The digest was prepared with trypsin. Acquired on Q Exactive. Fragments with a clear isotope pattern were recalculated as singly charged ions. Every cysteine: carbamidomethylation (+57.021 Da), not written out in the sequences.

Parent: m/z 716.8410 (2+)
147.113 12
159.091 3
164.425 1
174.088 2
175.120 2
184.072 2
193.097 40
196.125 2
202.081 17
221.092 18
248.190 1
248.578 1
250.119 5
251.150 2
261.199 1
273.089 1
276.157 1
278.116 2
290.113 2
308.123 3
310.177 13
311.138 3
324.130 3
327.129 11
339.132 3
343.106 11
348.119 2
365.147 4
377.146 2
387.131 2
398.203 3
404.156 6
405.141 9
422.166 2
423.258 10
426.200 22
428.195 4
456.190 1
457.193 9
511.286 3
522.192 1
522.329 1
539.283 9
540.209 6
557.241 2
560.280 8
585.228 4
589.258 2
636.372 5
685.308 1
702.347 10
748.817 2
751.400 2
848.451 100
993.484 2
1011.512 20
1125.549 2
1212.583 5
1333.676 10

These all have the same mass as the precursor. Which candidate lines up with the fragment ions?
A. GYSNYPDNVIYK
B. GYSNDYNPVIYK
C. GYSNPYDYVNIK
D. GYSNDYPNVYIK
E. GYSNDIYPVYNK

Choose A, GYSNYPDNVIYK. Match counts for b and y ions: 14 for A, 10 for B, 9 for C, 10 for D and 7 for E.

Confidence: 99%
Marked peaks: 147.113 -> y1, 310.177 -> y2, 423.258 -> y3, 522.329 -> y4, 636.372 -> y5, 751.400 -> y6, 848.451 -> y7, 1011.512 -> y8, 1125.549 -> y9, 1212.583 -> y10, 221.092 -> b2, 308.123 -> b3, 422.166 -> b4, 585.228 -> b5, 290.113 -> b3-H2O, 404.156 -> b4-H2O, 405.141 -> b4-NH3, 193.097 -> a2, 174.088 -> internal-SN-CO, 184.072 -> internal-SN-H2O, 202.081 -> internal-SN, 250.119 -> internal-NY-CO, 278.116 -> internal-NY, 327.129 -> internal-PDN, 365.147 -> internal-YSN, 426.200 -> internal-PDNV, 539.283 -> internal-PDNVI, 702.347 -> internal-PDNVIY